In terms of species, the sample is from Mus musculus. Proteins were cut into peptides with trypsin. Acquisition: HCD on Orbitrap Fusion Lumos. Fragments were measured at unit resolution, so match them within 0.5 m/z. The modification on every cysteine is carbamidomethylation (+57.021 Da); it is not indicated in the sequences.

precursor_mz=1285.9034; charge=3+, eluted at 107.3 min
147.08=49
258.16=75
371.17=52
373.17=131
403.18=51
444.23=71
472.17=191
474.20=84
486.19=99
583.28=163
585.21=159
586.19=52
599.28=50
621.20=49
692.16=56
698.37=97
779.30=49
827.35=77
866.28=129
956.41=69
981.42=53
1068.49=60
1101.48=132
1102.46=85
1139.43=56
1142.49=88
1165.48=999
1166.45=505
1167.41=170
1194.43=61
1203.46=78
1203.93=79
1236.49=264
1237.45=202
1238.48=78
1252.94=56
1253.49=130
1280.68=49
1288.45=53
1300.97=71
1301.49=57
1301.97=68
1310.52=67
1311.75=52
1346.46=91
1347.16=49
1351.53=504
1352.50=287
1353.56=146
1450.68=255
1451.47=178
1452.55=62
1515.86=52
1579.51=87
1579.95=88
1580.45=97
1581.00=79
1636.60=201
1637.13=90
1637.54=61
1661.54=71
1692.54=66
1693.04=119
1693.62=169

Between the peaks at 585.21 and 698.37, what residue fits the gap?
The difference is 113.16, which corresponds to leucine or isoleucine (L/I), residue mass 113.08.

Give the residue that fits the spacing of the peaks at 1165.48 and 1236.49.
The separation is 71.01, consistent with alanine (A) at residue mass 71.04.

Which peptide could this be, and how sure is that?
VDTGVILEEGELKDDGEDSEM[+15.9949]QVDAPSDSSAM[+15.9949]AQQK (confidence 0.99)

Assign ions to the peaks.
mz,ion
1165.48,y11
1166.45,y11 isotope
1351.53,y13
1352.50,y13 isotope
1236.49,y12
1450.68,y14 or y27++
1237.45,y12 isotope
1636.60,y30++
472.17,b5
583.28,y11++
585.21,b6
373.17,b4
866.28,y8
1693.04,y31++
698.37,b7
1346.46,b25++
1579.95,y29++
1142.49,b11
474.20,y4
1203.46,b22++
827.35,b8
258.16,y2-NH3
1300.97,y24++
444.23,a5
956.41,b9
1310.52,b24++
1068.49,y10
1139.43,b21++
981.42,y9
586.19,b6 isotope
403.18,y3
147.08,y1
621.20,y5
779.30,y7

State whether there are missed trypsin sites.
1 (after K13).

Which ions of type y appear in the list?
y1, y3, y4, y5, y7, y8, y9, y10, y11, y12, y13, y24, y29, y30 and y31.

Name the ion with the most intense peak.
For m/z 1165.48, the assignment is y11: the last 11 residues (PSDSSAMAQQK), charge 1+.

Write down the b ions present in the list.
b4, b5, b6, b7, b8, b9, b11, b21, b22, b24 and b25.